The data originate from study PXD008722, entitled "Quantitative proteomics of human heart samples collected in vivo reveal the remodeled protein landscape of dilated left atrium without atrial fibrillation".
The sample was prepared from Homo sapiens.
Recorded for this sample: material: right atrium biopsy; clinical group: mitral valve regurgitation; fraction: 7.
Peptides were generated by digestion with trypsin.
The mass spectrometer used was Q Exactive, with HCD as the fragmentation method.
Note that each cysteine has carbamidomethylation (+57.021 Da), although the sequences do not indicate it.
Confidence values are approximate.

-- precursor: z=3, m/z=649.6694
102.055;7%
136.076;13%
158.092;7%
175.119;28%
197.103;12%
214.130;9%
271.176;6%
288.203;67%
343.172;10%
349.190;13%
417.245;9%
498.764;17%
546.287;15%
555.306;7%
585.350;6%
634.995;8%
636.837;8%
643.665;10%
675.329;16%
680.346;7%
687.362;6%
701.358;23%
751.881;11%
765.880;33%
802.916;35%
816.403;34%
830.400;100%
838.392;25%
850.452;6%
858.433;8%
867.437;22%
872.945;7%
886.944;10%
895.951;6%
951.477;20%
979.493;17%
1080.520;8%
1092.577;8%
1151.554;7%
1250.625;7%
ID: GREPTRVAELYEEELR, probability 0.99
PTMs: none
Formula: C83H135N25O29
Precursor mass error: +0.3 ppm
Bond coverage: 12 of 15
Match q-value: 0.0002
Taxon: Homo sapiens
Precursor neutral mass: 1945.986 Da
Interpreted peaks: 175.119 = y1, 288.203 = y2, 417.245 = y3, 546.287 = y4, 675.329 = y5, 838.392 = y6, 951.477 = y7, 1080.520 = y8, 1151.554 = y9, 1250.625 = y10, 802.916 = y13 2+, 867.437 = y14 2+, 214.130 = b2, 343.172 = b3, 349.190 = b6 2+, 498.764 = b9 2+, 555.306 = b10 2+, 636.837 = b11 2+, 701.358 = b12 2+, 765.880 = b13 2+, 830.400 = b14 2+, 886.944 = b15 2+, 158.092 = y1-NH3, 271.176 = y2-NH3, 858.433 = y14-H2O 2+, 197.103 = b2-NH3, 680.346 = b6-NH3, 850.452 = b8-NH3, 979.493 = b9-NH3, 1092.577 = b10-NH3, 643.665 = p-H2O 3+, 102.055 = imm. E, 136.076 = imm. Y